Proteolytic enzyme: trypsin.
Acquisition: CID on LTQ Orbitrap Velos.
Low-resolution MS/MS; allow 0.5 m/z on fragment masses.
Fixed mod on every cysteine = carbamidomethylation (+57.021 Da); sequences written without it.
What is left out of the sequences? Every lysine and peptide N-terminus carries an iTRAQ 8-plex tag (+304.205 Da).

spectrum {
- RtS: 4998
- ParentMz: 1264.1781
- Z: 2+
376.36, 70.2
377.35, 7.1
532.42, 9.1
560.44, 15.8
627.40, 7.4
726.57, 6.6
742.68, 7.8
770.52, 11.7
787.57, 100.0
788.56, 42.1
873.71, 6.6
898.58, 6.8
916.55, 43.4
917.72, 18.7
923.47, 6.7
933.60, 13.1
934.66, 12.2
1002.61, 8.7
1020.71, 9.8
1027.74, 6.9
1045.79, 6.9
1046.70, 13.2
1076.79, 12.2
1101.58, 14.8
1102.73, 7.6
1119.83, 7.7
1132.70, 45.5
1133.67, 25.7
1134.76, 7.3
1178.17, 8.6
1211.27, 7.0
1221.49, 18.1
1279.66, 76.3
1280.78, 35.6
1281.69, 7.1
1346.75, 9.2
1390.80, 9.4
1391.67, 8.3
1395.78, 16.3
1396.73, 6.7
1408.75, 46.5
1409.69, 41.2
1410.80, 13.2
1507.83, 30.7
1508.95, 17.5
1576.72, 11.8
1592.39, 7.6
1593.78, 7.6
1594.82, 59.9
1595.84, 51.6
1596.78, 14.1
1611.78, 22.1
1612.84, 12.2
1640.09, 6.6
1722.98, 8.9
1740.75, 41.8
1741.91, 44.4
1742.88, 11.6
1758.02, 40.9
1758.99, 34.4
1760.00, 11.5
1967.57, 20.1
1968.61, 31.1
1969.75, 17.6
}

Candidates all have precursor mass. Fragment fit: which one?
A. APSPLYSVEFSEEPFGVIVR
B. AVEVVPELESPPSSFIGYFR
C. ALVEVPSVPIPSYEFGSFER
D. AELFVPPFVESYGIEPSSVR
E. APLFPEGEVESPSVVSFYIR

Answer: A
The number of matched b and y ions is 21 for A, 2 for B, 3 for C, 4 for D and 3 for E.

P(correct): 0.90
Peak annotations: {"787.57": "y7", "1279.66": "y11", "376.36": "b1", "1594.82": "y14", "1595.84": "y14 M+1", "1408.75": "y12", "1132.70": "y10", "1741.91": "b13 M+1", "916.55": "y8", "788.56": "y7 M+1", "1740.75": "b13", "1409.69": "y12 M+1", "1758.02": "y15", "1280.78": "y11 M+1", "1758.99": "y15 M+1", "1507.83": "y13", "1133.67": "y10 M+1", "1611.78": "b12", "917.72": "y8 M+1", "1508.95": "y13 M+1", "1395.78": "b10", "560.44": "b3", "1101.58": "b8-H2O", "933.60": "b6", "1076.79": "y19++", "1612.84": "b12 M+1", "770.52": "b5", "1020.71": "b7", "1390.80": "y12-H2O", "532.42": "a3", "1722.98": "b13-H2O", "1002.61": "b7-H2O", "742.68": "a5", "1119.83": "b8", "1102.73": "b8-H2O M+1", "1593.78": "b12-H2O", "377.35": "b1 M+1", "1045.79": "y9", "898.58": "y8-H2O", "1396.73": "b10 M+1"}